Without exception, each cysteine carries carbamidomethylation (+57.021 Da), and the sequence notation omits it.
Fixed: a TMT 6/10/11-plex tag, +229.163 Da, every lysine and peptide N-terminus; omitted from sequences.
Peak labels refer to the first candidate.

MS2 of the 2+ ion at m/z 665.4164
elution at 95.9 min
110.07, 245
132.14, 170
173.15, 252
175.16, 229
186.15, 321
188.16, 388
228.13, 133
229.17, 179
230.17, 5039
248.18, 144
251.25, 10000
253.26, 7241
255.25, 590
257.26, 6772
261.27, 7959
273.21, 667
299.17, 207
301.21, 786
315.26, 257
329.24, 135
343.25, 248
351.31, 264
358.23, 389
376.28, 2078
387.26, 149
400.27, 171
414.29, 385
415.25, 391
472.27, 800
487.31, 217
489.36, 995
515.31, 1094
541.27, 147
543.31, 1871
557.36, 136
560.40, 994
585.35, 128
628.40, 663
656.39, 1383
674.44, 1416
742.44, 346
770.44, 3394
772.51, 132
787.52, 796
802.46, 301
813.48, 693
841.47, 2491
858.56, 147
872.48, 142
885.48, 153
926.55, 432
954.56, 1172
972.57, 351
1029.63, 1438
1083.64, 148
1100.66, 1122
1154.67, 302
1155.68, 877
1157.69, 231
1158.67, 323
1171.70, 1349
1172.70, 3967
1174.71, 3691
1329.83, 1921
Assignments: y1 (376.28) | y2 (489.36) | y3 (560.40) | y4 (674.44) | y5 (787.52) | y6 (858.56) | y9 (1029.63) | y9++ (515.31) | b1 (301.21) | b2 (358.23) | b3 (415.25) | b4 (472.27) | b5 (543.31) | b6 (656.39) | b7 (770.44) | b8 (841.47) | b9 (954.56) | a1 (273.21) | a3 (387.26) | a6 (628.40) | a7 (742.44) | a8 (813.48) | p (1329.83) | int(ALN) (299.17) | intact tag (230.17)
Hits:
- AGGGALNALK (prob. 0.99)
Mods: only the fixed ones; Formula: C53[13C]8H106N14[15N]2O16; Calculated mass: 1328.8182 Da; Mass error: +0.1 ppm; Explained intensity: 38%; Bonds covered: 9 of 9; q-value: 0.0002; Stretches of unproven order: none

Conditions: Derived from Mytilus galloprovincialis. Digestion protease: trypsin. The measurements were made on LTQ Orbitrap Elite.